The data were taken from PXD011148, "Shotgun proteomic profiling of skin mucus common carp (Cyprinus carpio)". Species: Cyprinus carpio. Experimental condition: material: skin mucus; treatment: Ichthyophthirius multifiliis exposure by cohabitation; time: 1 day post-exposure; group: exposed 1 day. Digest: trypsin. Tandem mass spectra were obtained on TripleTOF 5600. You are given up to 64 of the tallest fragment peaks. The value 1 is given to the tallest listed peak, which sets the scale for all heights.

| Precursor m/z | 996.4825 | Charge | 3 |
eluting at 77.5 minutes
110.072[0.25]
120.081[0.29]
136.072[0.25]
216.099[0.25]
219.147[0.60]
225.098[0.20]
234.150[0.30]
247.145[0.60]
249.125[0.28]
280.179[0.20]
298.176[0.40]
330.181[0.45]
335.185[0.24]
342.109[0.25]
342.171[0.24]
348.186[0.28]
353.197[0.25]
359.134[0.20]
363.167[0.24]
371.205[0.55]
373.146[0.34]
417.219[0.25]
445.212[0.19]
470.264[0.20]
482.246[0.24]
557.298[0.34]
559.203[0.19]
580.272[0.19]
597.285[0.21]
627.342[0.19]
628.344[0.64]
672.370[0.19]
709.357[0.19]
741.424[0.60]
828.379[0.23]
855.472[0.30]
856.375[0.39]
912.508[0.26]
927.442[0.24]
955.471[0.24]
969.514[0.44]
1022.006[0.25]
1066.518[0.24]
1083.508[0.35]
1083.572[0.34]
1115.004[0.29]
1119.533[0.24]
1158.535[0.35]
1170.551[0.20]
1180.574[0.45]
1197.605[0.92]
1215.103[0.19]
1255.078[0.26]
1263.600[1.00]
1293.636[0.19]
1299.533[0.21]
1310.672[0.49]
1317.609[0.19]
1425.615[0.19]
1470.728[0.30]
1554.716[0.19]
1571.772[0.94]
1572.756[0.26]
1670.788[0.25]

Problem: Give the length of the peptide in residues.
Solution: 28 residues long.

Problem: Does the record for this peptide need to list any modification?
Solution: Yes, the peptide carries carbamidomethylation on C15.

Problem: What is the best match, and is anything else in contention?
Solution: VFTNPLSWGDAEVTC(+57.02)LNNGGNLASVHSK
Probability correct: 99%

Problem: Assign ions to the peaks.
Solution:
  110.072 H immonium
  120.081 F immonium
  216.099 int. TN
  219.147 a_2
  225.098 int. HS
  234.150 y_2
  247.145 b_2
  249.125 int. FT
  298.176 int. PLS
  330.181 b_3-H2O
  348.186 b_3
  353.197 y_3-H2O
  359.134 int. WGD
  363.167 int. FTN
  371.205 y_3
  445.212 b_4-NH3
  470.264 y_4
  557.298 y_5
  628.344 y_6
  672.370 b_6
  741.424 y_7
  855.472 y_8
  927.442 y_18-NH3 2+
  969.514 y_10
  1066.518 y_11-NH3
  1083.572 y_11
  1115.004 y_21 2+
  1158.535 y_22 2+
  1170.551 b_11-H2O
  1180.574 y_12-NH3
  1197.605 y_12
  1215.103 y_23 2+
  1255.078 y_24-NH3 2+
  1263.600 y_24 2+
  1293.636 y_13-NH3
  1310.672 y_13
  1317.609 b_12
  1470.728 y_14
  1554.716 y_15-NH3
  1571.772 y_15

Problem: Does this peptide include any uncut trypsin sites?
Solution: It has none.

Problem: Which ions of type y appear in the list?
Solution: y2, y3, y4, y5, y6, y7, y8, y10, y11, y12, y13, y14, y15, y21, y22, y23 and y24.

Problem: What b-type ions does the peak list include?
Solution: b2, b3, b6 and b12.